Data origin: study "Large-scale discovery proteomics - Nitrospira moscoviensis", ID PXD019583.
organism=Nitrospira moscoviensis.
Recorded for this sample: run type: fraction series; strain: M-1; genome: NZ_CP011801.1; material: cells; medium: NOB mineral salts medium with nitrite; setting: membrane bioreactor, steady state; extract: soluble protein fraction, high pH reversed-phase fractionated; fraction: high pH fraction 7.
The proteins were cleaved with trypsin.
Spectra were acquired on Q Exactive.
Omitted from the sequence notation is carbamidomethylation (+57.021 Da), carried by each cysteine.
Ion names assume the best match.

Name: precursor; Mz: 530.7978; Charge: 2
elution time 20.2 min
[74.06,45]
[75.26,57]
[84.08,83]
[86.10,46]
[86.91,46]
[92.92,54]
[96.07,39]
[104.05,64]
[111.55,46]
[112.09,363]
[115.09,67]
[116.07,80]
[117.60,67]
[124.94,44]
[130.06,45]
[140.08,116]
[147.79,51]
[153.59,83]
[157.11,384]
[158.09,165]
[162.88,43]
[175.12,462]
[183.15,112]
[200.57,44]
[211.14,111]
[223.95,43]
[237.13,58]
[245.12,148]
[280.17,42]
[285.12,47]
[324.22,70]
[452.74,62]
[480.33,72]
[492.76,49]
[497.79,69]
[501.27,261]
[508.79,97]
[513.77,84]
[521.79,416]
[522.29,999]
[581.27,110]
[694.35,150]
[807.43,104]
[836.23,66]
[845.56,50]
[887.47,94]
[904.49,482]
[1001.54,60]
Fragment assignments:
74.06  imm T
86.10  imm L/I
104.05  imm M
112.09  imm R-NH3
157.11  y1-H2O
158.09  y1-NH3
175.12  y1
183.15  int PL-CO
211.14  int PL
237.13  b2-NH3
245.12  y2-NH3
324.22  int PLL
452.74  y8^2
480.33  b4
521.79  prec-H2O^2
522.29  prec-NH3^2
581.27  y5
694.35  y6
807.43  y7
887.47  y8-NH3
904.49  y8
Call: RPLLMSTSR, probability 99%
Elemental formula: C44H81N15O13S | Error: -4.6 ppm | Bonds covered: 5 of 8 | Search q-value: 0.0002 | Source protein: Adenosyl-chloride synthase (NITMOv2_3319, A0A0K2GGF8) | Position in protein: 82-90 | Species: Nitrospira moscoviensis